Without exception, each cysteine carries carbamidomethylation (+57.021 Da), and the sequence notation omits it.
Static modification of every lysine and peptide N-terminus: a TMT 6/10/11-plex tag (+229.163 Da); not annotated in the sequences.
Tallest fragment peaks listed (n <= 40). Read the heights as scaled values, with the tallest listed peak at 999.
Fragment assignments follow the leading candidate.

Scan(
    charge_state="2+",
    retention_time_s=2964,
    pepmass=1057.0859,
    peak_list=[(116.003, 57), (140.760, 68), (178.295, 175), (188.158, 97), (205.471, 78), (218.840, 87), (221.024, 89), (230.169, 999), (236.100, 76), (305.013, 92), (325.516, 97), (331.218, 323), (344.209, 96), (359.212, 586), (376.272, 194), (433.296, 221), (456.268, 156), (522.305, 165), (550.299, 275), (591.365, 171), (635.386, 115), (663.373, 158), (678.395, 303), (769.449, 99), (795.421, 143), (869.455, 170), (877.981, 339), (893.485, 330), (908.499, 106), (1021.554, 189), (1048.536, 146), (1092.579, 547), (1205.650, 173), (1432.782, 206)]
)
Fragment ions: 376.27 -> y1, 433.30 -> y2, 591.37 -> y4, 678.40 -> y5, 893.49 -> y7, 1021.55 -> y8, 1092.58 -> y9, 1205.65 -> y10, 1432.78 -> y12, 877.98 -> y15²⁺, 359.21 -> b1, 456.27 -> b2, 795.42 -> b5, 908.50 -> b6, 331.22 -> a1, 550.30 -> internal-PPQNL, 230.17 -> intact tag
First choice: EPPQNLIAQSQSGTGK, probability 99%
Mods: only the fixed ones
Precursor mass error: -0.4 ppm
Share of listed intensity explained: 74%
Cleavages seen: 12 of 15
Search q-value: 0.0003
Order taken from the database: P3-Q4, S10-Q11, G13-T14

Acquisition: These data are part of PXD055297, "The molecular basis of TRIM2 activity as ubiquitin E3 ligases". The study covers Homo sapiens and Mus musculus. Experimental condition: method: TMT isobaric labelling, high pH reversed-phase fractionation, nanoLC-MS/MS DDA; fraction: fraction 11. Digestion was done with trypsin. Fragmentation was carried out by HCD.